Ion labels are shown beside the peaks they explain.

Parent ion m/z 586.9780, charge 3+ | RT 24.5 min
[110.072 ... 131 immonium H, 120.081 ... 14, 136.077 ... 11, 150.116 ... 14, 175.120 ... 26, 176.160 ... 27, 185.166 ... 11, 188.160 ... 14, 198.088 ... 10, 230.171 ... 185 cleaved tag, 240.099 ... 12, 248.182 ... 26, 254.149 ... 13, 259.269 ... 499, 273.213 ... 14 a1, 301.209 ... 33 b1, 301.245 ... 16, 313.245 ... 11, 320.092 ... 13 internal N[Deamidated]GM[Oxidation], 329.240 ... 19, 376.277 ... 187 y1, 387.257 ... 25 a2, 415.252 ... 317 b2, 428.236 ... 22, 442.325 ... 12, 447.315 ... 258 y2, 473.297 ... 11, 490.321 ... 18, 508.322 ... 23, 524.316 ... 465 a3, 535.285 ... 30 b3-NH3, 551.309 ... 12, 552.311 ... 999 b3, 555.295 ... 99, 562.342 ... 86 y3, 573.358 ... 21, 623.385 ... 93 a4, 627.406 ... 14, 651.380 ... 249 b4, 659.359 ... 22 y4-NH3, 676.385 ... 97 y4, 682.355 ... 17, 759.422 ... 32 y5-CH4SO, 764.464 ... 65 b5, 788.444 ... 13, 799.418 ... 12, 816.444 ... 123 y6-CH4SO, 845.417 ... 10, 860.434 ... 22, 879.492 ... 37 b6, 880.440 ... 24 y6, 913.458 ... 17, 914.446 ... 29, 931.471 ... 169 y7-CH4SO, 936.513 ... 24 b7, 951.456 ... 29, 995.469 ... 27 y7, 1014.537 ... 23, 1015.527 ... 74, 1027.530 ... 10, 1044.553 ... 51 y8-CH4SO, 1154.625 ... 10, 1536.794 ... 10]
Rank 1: [TMT6plex]-ANHVIN[Deamidated]GM[Oxidation]NDAK[TMT6plex]
Match confidence: confident, 99%
Modified residues: a TMT 6/10/11-plex tag on the N-terminus, deamidation on N6, oxidation on M8 and a TMT 6/10/11-plex tag on K12
Calculated monoisotopic mass: 1757.9136 Da
Mass error: -0.8 ppm
Intensity explained: 75%
Bond coverage: 11 of 11
Source protein: Small, acid-soluble spore protein O (sspO, P71031)
Organism: Bacillus subtilis
Order taken from the database: none

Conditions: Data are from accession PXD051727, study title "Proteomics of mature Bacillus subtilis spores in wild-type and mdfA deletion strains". Origin (species): Bacillus subtilis PY79. Experimental condition: strain: PY79; material: mature spores; extract: high pH reversed-phase peptide fraction; fraction: 3. Cleavage enzyme: trypsin. Measurements were performed with Orbitrap Fusion as the instrument.